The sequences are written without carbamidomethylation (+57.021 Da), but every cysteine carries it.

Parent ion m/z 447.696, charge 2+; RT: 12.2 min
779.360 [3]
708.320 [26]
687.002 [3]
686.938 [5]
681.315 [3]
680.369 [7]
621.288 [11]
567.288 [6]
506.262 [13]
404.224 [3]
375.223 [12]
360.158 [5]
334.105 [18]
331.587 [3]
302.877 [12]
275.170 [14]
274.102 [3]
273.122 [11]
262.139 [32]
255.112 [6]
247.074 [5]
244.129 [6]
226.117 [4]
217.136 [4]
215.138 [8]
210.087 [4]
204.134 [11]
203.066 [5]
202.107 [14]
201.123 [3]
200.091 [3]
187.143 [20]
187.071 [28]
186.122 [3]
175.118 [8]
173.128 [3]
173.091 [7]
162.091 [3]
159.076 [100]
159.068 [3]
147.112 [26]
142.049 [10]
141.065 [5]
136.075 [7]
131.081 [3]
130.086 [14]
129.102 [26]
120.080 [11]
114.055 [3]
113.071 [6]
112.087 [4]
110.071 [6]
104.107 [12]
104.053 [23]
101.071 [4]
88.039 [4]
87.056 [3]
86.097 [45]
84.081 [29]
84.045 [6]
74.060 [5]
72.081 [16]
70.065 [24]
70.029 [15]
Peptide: N(deam)ASDMIDK (very strong, 99%)
Explained intensity: 58%
Bonds covered: 7 of 7
Protein match: ATP synthase F(1) complex subunit gamma, mitochondrial (Atp5f1c, Q91VR2)
Protein positions: 263-270
Measured neutral mass: 893.377 Da
Peak labels: 84.081 is imm. K-NH3, 86.097 is imm. L/I, 88.039 is a1, 104.053 is imm. M, 129.102 is y1-H2O, 130.086 is y1-NH3, 147.112 is y1, 159.076 is a2, 187.071 is b2, 203.066 is SD internal, 244.129 is y2-H2O, 247.074 is DM internal, 262.139 is y2, 274.102 is b3, 334.105 is SDM internal, 360.158 is DMI internal, 375.223 is y3, 506.262 is y4, 621.288 is y5, 708.320 is y6, 779.360 is y7

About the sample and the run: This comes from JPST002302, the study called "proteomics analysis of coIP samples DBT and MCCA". The material is from Mus musculus. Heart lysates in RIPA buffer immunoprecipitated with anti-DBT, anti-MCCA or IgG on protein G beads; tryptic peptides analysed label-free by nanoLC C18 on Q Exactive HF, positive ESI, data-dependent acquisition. Proteins were cut into peptides with trypsin. The spectra were recorded with HCD fragmentation.